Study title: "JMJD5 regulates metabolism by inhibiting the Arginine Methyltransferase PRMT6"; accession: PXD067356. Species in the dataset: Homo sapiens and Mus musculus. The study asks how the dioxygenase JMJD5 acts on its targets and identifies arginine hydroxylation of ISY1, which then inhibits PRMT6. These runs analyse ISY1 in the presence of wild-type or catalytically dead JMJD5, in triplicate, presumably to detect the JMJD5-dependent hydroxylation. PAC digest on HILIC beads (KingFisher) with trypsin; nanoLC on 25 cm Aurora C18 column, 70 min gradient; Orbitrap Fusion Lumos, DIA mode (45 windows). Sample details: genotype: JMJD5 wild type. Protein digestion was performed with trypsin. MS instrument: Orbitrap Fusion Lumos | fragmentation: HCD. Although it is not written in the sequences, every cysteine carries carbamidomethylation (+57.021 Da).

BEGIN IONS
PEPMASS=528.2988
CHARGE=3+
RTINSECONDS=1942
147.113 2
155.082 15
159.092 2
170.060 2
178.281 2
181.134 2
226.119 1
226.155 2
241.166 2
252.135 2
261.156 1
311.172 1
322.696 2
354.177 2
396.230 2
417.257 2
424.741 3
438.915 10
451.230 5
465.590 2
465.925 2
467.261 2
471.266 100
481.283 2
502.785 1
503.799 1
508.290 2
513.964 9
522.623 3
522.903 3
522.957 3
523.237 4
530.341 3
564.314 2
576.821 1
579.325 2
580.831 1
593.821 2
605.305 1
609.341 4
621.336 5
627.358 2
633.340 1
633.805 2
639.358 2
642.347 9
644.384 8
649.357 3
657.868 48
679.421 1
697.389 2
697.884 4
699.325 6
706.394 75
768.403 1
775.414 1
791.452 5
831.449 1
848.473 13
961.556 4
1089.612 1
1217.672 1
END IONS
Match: (carb)-KPPGAQLGFNIRGGK
Confidence: 90%
Modifications: carbamylation on the N-terminus | Molecular formula: C70H115N23O19 | Calculated monoisotopic mass: 1581.8740 Da | Error: +0.4 ppm | Share of listed intensity explained: 83% | Bonds covered: 13 of 14 | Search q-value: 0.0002 | Measured neutral mass: 1581.875 Da
Marked peaks: y(1) = 147.113, internal PG = 155.082, internal PGA = 226.119, a(2) = 241.166, b(2)-17 = 252.135, y(3) = 261.156, y(6)^2+ = 322.696, internal PGAQ = 354.177, y(7)^2+ = 396.230, y(4) = 417.257, y(8)^2+ = 424.741, y(13)^3+ = 438.915, internal PPGAQ = 451.230, internal PGAQL = 467.261, y(14)^3+ = 471.266, y(9)^2+ = 481.283, prec-17^3+ = 522.623, prec-17^3+ iso1 = 522.957, y(5) = 530.341, internal PPGAQL = 564.314, y(11)^2+ = 580.831, b(6)-17 = 605.305, y(12)^2+ = 609.341, y(6)-17 = 627.358, y(6) = 644.384, y(13)-17^2+ = 649.357, y(13)^2+ = 657.868, y(14)-17^2+ = 697.884, y(14)^2+ = 706.394, b(8)-17 = 775.414, y(7) = 791.452, y(8)-17 = 831.449, y(8) = 848.473, y(9) = 961.556, y(10) = 1089.612, y(12) = 1217.672